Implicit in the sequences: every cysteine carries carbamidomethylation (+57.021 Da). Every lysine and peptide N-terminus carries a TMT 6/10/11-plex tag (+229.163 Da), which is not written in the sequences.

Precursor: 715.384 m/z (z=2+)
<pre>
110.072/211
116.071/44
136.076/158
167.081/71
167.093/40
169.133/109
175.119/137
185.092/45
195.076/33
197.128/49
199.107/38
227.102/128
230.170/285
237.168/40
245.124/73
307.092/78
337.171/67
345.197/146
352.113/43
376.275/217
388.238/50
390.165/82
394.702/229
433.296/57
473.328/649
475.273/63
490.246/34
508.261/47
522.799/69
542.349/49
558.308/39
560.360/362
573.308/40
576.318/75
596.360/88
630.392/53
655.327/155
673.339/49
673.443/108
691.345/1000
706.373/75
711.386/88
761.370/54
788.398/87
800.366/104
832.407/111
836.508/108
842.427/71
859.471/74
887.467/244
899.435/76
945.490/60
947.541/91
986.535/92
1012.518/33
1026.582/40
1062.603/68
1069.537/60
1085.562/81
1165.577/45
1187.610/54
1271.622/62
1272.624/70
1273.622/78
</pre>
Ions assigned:
230.170 → whole tag
136.076 → Y immonium
345.197 → b1
175.119 → y1
800.366 → b4
1085.562 → y9
899.435 → b5
706.373 → prec-18^2
245.124 → y2-17
1069.537 → b7
630.392 → y6
508.261 → b2
490.246 → b2-18
1012.518 → b6
Proposed peptide: DYYEVLGVSR
Estimated confidence: very likely
Molecular formula: C62[13C]4H101N14[15N]O20
Theoretical neutral mass: 1428.7452 Da
Bond coverage: 7 of 9
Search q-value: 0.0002
Protein match: Chaperone protein DnaJ (dnaJ, A0ABX6NNV1)
Position in protein: 6-15
Species: Oceanidesulfovibrio marinus
Neutral mass: 1428.753 Da
Likely interfering peptide: EVDGMAIYGHMDYGK (3+), giving y1 376.275, y2 433.296, b3 573.308, y3 596.360, y4 711.386, b5 761.370, b6 832.407, y5 842.427, b7 945.490, b9 1165.577

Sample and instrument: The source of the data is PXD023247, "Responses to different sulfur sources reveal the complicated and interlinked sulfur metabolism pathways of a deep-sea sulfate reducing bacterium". The sample was prepared from Oceanidesulfovibrio marinus. Cleaved with trypsin. The mass spectrometer used was Q Exactive Plus, with HCD as the fragmentation method.